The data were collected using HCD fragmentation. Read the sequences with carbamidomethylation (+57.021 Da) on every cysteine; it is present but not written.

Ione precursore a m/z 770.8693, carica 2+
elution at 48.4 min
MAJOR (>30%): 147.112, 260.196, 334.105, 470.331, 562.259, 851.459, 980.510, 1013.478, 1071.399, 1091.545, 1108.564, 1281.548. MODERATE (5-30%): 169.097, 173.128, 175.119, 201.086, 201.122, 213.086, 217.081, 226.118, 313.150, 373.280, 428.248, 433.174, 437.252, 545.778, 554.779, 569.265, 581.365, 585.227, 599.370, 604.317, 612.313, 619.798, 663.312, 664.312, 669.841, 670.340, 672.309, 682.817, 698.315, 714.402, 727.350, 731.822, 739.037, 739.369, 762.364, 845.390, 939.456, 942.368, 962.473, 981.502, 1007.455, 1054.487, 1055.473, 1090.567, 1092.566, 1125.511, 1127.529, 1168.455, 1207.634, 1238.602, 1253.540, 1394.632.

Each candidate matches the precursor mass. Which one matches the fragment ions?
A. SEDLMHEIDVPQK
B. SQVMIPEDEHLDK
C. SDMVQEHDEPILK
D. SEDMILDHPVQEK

Answer: C
Ion matches (b and y): 4 for A, 4 for B, 21 for C and 5 for D.

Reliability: 0.99
Peak assignments:
| m/z | ion |
|---|---|
| 1071.40 | b9 |
| 334.11 | b3 |
| 851.46 | y7 |
| 260.20 | y2 |
| 470.33 | y4 |
| 1281.55 | b11 |
| 1108.56 | y9 |
| 980.51 | y8 |
| 147.11 | y1 |
| 1091.55 | y9-17 |
| 670.34 | y11^2+i |
| 669.84 | y11^2 |
| 604.32 | y10^2 |
| 433.17 | b4 |
| 714.40 | y6 |
| 1394.63 | b12 |
| 942.37 | b8 |
| 762.36 | parent-17^2 |
| 554.78 | y9^2 |
| 599.37 | y5 |
| 545.78 | y9-18^2 |
| 581.37 | y5-18 |
| 1253.54 | a11 |
| 727.35 | y12^2 |
| 1168.46 | b10 |
| 1207.63 | y10 |
| 373.28 | y3 |